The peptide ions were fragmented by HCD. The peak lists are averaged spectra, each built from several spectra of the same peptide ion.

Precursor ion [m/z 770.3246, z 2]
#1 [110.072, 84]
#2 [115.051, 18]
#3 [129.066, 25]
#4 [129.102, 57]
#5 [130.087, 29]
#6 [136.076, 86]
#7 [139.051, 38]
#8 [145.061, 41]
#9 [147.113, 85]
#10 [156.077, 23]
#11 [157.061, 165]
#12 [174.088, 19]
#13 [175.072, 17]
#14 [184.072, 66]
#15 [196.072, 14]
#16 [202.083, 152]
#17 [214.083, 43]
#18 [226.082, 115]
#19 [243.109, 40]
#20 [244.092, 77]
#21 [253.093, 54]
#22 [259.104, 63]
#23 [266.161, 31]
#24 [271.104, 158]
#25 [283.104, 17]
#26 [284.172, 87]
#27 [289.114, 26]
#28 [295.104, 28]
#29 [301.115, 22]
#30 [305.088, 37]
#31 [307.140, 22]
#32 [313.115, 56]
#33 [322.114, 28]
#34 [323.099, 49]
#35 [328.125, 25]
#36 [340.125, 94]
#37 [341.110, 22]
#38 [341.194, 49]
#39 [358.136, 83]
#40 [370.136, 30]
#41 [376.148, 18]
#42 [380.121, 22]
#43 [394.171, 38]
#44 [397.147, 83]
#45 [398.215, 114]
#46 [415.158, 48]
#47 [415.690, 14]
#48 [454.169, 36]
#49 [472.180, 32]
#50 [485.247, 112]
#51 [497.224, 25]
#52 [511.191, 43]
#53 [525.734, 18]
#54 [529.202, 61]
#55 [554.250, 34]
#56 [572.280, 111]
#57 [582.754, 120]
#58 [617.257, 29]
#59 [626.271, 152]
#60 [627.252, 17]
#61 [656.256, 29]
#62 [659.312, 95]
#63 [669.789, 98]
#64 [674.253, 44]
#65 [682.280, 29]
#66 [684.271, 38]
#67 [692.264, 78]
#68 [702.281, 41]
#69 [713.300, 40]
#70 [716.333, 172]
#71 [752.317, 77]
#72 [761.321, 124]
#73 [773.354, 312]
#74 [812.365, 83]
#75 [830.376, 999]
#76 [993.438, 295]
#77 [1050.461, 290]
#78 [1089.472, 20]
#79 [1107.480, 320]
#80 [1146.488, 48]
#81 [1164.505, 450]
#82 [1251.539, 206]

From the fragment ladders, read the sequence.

The precursor's neutral mass is 1538.635 Da, given m/z 770.3246 and charge 2+.

y ladder, starting at 19.018 for water plus a proton, read from the C-terminus:
y1 147.113: +128.095 = K
y2 284.172: +137.059 = H
y3 341.194: +57.022 = G
y4 398.215: +57.021 = G
y5 485.247: +87.032 = S
y6 572.280: +87.033 = S
y7 659.312: +87.032 = S
y8 716.333: +57.021 = G
y9 773.354: +57.021 = G
y10 830.376: +57.022 = G
y11 993.438: +163.062 = Y
y12 1050.461: +57.023 = G
y13 1107.480: +57.019 = G
y14 1164.505: +57.025 = G
y15 1251.539: +87.034 = S
From the last y ion up to MH+: 288.10 = an open gap

Start at 1.007 (a proton) and follow the b series from the N-terminus:
b 115.051: +114.044 = tentatively N, or G + G
b 202.083: +87.032 = S
b 289.114: +87.031 = S
b 376.148: +87.034 = S

That gives [gap 114.044]SSSGGGYGGGSSSGGHK; these steps do not settle the rest.

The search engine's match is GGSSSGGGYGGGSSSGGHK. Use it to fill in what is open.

114.044 = GG (calculated 114.043)
Total: 1538.635 Da calculated, 1538.635 Da from the precursor.

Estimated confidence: 0.99
Explained peaks: 830.376: y10; 1164.505: y14; 1107.480: y13; 773.354: y9; 993.438: y11; 1050.461: y12; 1251.539: y15; 716.333: y8; 157.061: internal SS-H2O; 271.104: b4-H2O; 626.271: y15++; 202.083: b3; 761.321: precursor-H2O++; 582.754: y14++; 398.215: y4; 485.247: y5; 572.280: y6; 669.789: y16++; 659.312: y7; 284.172: y2; 136.076: Y immonium; 147.113: y1; 110.072: H immonium; 358.136: b5-H2O; 812.365: y10-H2O; 692.264: b9-H2O; 184.072: b3-H2O; 259.104: internal SGGG; 529.202: b8-H2O; 129.102: y1-H2O; 341.194: y3; 1146.488: y14-H2O; 415.158: b6-H2O; 145.061: internal GS; 713.300: y17++; 554.250: y13++; 472.180: b7-H2O; 266.161: y2-H2O; 130.087: y1-NH3; 289.114: b4; 497.224: y11++; 1089.472: y13-H2O; 174.088: a3; 376.148: b5; 115.051: b2; 525.734: y12++; 175.072: internal SS; 415.690: y10++